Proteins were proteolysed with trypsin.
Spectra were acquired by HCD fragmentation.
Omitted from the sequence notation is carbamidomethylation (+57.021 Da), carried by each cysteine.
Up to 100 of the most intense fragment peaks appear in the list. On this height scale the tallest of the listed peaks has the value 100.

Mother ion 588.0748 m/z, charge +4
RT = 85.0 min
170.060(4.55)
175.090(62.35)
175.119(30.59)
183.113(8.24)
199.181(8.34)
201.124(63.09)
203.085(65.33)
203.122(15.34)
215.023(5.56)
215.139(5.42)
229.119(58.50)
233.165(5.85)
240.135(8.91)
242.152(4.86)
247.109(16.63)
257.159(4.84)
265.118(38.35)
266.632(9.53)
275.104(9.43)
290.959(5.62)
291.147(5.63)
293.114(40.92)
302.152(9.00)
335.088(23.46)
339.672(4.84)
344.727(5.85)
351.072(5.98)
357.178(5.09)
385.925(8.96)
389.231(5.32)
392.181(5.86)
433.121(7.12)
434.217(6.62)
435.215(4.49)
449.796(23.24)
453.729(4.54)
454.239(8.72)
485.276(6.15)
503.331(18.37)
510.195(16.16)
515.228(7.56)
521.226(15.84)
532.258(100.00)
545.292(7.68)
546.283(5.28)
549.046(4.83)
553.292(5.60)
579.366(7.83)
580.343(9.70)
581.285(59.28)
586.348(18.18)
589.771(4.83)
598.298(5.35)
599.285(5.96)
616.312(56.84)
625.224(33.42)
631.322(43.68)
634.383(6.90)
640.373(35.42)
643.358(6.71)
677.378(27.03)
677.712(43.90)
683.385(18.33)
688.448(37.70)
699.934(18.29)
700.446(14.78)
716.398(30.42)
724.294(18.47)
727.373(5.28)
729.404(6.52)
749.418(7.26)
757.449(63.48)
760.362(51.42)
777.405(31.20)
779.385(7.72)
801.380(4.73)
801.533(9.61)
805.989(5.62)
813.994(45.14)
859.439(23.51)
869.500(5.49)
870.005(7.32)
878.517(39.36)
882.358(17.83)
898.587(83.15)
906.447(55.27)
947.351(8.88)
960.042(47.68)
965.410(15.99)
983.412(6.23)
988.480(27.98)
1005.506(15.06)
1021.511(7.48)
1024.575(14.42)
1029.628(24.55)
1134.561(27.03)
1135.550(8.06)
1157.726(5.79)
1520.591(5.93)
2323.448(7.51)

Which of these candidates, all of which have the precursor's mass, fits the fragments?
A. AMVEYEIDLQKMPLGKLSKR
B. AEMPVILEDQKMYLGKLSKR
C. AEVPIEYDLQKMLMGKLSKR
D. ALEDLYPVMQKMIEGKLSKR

It is A, AMVEYEIDLQKMPLGKLSKR. Count the b and y ions that match: 22 for A, 6 for B, 5 for C and 5 for D.

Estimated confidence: 0.99
Fragment annotation: 175.09 = a2, 175.12 = y1, 203.09 = b2, 302.15 = b3, 344.73 = y6^2+, 357.18 = internal DLQ, 392.18 = internal VEY, 449.80 = y8^2+, 485.28 = internal DLQK, 503.33 = y4, 521.23 = internal VEYE, 579.37 = y10^2+, 616.31 = b16^3+, 634.38 = y11-H2O^2+, 640.37 = y16^3+, 683.39 = y17^3+, 688.45 = y6, 699.93 = y12^2+, 716.40 = y18^3+, 757.45 = y13^2+, 801.53 = y7, 813.99 = y14^2+, 869.50 = y15-H2O^2+, 870.01 = y15-NH3^2+, 878.52 = y15^2+, 898.59 = y8, 960.04 = y16^2+, 1024.58 = y17^2+, 1029.63 = y9, 1157.73 = y10
Likely also present: RYNFPVEVEVPMER/3 at m/z 588.97, with 434.22 = b3, 532.26 = y4, 581.29 = b4, 631.32 = y5, 777.41 = b6, 859.44 = y7, 906.45 = b7, 988.48 = y8, 1134.56 = b9